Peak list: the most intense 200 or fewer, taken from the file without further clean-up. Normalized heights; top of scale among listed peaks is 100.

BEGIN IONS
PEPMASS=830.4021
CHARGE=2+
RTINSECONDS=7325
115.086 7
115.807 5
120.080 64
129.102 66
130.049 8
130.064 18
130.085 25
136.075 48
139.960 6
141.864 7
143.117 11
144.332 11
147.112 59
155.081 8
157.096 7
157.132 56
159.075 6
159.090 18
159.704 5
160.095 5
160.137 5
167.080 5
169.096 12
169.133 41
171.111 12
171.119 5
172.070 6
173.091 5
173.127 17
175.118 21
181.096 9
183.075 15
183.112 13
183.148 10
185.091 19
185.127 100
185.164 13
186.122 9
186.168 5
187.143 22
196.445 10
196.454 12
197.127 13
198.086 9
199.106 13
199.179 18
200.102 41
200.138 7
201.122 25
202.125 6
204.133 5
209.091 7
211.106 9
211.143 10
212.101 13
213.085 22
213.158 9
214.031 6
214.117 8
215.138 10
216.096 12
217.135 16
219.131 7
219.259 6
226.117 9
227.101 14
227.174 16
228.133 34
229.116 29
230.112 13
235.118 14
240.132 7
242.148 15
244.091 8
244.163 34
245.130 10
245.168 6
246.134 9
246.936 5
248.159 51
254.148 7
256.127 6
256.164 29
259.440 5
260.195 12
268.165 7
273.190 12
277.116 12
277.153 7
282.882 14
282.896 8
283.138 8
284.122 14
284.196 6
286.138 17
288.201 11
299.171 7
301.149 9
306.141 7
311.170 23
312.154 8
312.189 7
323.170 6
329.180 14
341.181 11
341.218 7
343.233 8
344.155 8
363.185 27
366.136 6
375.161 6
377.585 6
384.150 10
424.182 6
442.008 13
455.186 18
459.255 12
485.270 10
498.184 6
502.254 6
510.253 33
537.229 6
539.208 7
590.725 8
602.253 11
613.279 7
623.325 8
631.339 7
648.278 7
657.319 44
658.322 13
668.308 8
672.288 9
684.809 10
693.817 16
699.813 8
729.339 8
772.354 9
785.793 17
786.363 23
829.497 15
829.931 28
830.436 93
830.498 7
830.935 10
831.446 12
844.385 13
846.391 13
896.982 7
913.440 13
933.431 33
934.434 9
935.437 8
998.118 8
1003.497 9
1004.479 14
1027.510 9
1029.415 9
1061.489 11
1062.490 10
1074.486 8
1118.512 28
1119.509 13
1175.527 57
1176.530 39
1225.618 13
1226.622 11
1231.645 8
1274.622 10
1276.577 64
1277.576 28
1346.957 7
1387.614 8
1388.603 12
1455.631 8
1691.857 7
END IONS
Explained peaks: 147.112 y1; 248.159 y2; 363.185 y3; 510.253 y4; 657.319 y5; 786.363 y6; 933.431 y7; 1061.489 y9; 1118.512 y10; 1175.527 y11; 1276.577 y12; 185.127 b2; 256.164 b3; 485.270 b5; 129.102 y1-H2O; 130.085 y1-NH3; 1387.614 y13-NH3; 693.817 y13-H2O++; 729.339 y14-H2O++; 157.132 a2; 172.070 int(GGG); 198.086 int(TGG-H2O); 216.096 int(TGG); 283.138 int(AQT-H2O); 301.149 int(AQT); 344.155 int(QTGG); 424.182 int(FEF); 539.208 int(EFFD); 120.080 immonium F; 658.322 y5 iso1; 934.434 y7 iso1; 935.437 y7 iso2; 1062.490 y9 iso1; 1119.509 y10 iso1; 1176.530 y11 iso1; 1277.576 y12 iso1
ID: ALAQTGGGAFEFFDTK - firm
Modifications: none
Formula: C76H110N18O24
Theoretical neutral mass: 1658.7940 Da
Mass error: -2.6 ppm
Explained intensity: 37%
Cleavages seen: 13 of 15
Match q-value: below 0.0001
From protein: Poly [ADP-ribose] polymerase (parp4, A0A671Z2W0)
Protein's organism: Sparus aurata
Stretches of unproven order: A1-L2, G8-A9

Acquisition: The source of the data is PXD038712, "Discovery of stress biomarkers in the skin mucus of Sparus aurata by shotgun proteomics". Species sampled: Sparus aurata. Recorded for this sample: material: skin mucus; treatment: hypoxia. Enzyme: trypsin. Instrument = Q Exactive.